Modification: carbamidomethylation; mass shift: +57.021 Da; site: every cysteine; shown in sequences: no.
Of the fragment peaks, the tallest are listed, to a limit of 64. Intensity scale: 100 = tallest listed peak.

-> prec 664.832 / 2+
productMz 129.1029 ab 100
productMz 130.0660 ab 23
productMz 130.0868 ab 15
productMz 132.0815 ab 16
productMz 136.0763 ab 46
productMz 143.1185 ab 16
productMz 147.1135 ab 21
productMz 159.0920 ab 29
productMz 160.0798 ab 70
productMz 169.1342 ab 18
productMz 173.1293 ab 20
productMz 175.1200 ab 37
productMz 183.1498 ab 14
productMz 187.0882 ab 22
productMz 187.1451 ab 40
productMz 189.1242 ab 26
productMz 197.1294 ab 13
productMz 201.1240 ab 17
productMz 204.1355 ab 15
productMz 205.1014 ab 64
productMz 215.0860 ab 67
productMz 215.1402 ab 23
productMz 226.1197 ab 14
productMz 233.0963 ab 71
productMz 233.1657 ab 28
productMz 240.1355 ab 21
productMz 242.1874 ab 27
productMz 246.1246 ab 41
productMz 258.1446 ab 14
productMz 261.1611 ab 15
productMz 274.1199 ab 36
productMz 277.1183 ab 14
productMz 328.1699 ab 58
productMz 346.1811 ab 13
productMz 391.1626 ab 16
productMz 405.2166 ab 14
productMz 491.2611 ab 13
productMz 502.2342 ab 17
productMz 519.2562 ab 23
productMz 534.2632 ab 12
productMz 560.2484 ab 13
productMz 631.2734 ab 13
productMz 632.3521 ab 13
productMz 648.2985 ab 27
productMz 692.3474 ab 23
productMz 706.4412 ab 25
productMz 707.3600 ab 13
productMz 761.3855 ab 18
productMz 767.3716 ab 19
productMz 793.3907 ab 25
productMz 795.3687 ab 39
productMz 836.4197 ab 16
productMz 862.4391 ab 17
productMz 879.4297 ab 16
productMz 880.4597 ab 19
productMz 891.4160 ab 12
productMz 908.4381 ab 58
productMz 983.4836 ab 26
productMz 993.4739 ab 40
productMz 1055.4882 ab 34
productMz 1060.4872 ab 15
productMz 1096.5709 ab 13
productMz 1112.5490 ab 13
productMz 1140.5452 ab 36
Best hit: MTIFEKENFIG
Reliability: 99%
Next best: nothing close
Modifications: none; Chemical formula: C61H93N13O18S; Monoisotopic mass: 1327.6482 Da; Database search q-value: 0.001; Protein's organism: Homo sapiens; Peptide ends: one end was not made by the enzyme; Residues whose order the peaks leave open: M1-T2, E5-E7, I10-G11
Assignments: 189.1242 y2+, 836.4197 y7+, 983.4836 y8+, 1096.5709 y9+, 233.0963 b2+, 346.1811 b3+, 879.4297 b7+, 993.4739 b8+, 1140.5452 b9+, 215.0860 b2-H2O+, 328.1699 b3-H2O+, 205.1014 a2+, 1112.5490 a9+, 391.1626 internal ENF, 405.2166 internal FEK, 519.2562 internal KENF

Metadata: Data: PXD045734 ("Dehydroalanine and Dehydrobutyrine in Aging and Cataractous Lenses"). The sample analysed here came from Homo sapiens. The digest was prepared with trypsin. Acquired on Q Exactive with HCD.